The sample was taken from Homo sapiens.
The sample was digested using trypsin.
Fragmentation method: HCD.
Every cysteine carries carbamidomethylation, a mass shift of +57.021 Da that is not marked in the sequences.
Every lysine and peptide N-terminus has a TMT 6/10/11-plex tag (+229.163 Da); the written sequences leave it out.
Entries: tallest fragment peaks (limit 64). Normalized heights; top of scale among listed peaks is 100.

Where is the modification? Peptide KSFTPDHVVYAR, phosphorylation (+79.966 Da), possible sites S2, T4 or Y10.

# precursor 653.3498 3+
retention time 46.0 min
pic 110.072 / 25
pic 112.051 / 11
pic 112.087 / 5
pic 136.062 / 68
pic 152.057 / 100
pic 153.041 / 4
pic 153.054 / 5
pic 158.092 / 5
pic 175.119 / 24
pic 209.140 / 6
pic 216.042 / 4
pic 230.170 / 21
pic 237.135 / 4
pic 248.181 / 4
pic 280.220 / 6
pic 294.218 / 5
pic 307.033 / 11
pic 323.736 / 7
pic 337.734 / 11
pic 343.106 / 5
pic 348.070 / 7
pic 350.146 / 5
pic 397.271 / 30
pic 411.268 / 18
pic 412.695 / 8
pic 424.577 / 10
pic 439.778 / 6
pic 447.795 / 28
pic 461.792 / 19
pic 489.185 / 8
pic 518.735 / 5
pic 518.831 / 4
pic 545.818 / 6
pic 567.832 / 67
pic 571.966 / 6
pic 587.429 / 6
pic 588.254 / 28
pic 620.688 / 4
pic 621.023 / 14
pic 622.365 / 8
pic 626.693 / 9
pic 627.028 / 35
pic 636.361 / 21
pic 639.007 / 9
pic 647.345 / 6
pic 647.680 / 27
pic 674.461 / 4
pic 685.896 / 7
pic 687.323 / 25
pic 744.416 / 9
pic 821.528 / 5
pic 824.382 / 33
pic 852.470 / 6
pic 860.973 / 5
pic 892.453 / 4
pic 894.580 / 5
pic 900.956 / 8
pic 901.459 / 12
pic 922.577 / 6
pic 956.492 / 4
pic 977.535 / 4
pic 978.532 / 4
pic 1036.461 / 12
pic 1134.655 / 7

Answer: Y10 (KSFTPDHVVY[Phospho]AR). Putting the modification on Y10 matches b6(2+) at 567.832, y4 at 588.254 and y6 at 824.382; putting it on T4 does not. It is Y10, and not S2, that fits b6(2+) at 567.832, y4 at 588.254 and y6 at 824.382.

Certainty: firm, 99%
Annotation: 175.119 -> y1; 489.185 -> y3; 588.254 -> y4; 687.323 -> y5; 824.382 -> y6; 412.695 -> y6(2+); 1036.461 -> y8; 518.735 -> y8(2+); 587.429 -> b1; 294.218 -> b1(2+); 674.461 -> b2; 337.734 -> b2(2+); 821.528 -> b3; 411.268 -> b3(2+); 922.577 -> b4; 461.792 -> b4(2+); 1134.655 -> b6; 567.832 -> b6(2+); 636.361 -> b7(2+); 685.896 -> b8(2+); 158.092 -> y1-NH3; 894.580 -> a4; 620.688 -> parent-H3PO4(3+); 647.345 -> parent-H2O(3+); 647.680 -> parent-NH3(3+); 209.140 -> int. HV-CO; 237.135 -> int. HV; 343.106 -> int. VY[Phospho]; 350.146 -> int. PDH; 110.072 -> imm H; 112.087 -> imm R-NH3; 216.042 -> imm Y(ph); 230.170 -> tag ion